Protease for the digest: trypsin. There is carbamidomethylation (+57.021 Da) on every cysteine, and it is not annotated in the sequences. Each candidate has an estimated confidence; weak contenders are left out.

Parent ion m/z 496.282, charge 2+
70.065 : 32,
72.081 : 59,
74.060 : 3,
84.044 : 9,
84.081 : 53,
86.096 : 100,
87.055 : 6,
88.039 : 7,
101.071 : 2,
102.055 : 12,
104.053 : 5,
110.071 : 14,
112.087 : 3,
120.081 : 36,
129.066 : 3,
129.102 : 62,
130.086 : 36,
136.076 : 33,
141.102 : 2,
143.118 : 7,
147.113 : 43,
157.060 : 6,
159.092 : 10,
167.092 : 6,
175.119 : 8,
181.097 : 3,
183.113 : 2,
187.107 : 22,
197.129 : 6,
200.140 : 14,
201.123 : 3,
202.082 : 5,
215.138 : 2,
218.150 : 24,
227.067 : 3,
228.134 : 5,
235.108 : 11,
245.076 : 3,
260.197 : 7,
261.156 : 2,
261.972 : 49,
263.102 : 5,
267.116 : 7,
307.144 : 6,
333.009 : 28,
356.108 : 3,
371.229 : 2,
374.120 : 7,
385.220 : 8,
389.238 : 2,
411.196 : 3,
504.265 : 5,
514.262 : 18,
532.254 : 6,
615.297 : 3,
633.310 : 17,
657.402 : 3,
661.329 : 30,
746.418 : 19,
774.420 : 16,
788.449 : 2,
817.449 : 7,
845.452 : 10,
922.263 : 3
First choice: RLDEFLAK (confidence 45%); alternatively RIDEFLAK (confidence 45%)
The sequence fits with Ile and with Leu.
Measured neutral mass: 990.549 Da
Peaks accounted for, assuming the first:
147.113,y1 +K
218.150,y2 +A
385.220,b3 +RLD
514.262,b4 +E
661.329,b5 +F
774.420,b6 +L
845.452,b7 +A
129.102,y1-H2O
130.086,y1-NH3
200.140,y2-H2O
201.123,y2-NH3
817.449,y7-H2O
746.418,a6
84.044,imm. E-H2O
84.081,imm. K-NH3
86.096,imm. L/I
88.039,imm. D
102.055,imm. E
112.087,imm. R-NH3
120.081,imm. F